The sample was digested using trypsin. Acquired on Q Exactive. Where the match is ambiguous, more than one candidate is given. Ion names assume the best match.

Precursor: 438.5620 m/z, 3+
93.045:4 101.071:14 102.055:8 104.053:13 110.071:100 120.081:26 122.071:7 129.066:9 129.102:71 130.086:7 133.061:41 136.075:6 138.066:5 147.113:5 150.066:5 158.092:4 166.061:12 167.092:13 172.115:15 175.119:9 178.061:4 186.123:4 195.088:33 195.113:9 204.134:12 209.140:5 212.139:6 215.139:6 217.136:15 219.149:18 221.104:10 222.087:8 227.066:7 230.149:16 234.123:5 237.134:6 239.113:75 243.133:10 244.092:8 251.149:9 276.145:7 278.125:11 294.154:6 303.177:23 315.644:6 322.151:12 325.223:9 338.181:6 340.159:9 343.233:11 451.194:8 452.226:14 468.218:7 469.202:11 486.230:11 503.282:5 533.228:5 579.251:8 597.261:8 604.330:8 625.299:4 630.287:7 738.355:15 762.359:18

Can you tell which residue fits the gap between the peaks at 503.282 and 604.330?
Gap 101.048: threonine (T), residue mass 101.048.

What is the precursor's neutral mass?
Result 1312.664 Da; calc: (m/z − 1.00728) × 3.

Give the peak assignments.
101.071 -> imm. Q, 102.055 -> imm. E, 110.071 -> imm. H, 133.061 -> y1+, 221.104 -> b2-H2O+, 239.113 -> b2+, 244.092 -> y2-H2O+, 294.154 -> y5-NH3++, 322.151 -> b3-H2O+, 325.223 -> internal LTK-H2O, 340.159 -> b3+, 343.233 -> internal LTK, 451.194 -> b4-H2O+, 469.202 -> b4+, 503.282 -> y4+, 579.251 -> b5-H2O+, 597.261 -> b5+, 604.330 -> y5+

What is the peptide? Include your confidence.
THTEQLTKIEN
P(correct): 0.99

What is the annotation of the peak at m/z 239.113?
The peak at m/z 239.113 belongs to b2+, i.e. the first 2 residues (TH), charge 1+.